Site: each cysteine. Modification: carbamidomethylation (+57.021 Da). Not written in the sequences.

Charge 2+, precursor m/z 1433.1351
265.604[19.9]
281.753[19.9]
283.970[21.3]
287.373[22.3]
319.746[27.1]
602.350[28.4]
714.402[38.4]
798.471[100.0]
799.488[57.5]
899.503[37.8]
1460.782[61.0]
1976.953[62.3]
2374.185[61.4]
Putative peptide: STGDDNEVAEEEEADVEFTPVVQLDK (60%)
Ion assignments: 602.350 (y5), 798.471 (y7), 899.503 (y8), 1460.782 (y13), 1976.953 (y17)

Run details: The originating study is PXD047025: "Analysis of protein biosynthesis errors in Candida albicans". Sample origin: Candida albicans. The proteins underwent trypsin digestion. The instrument used was Q Exactive.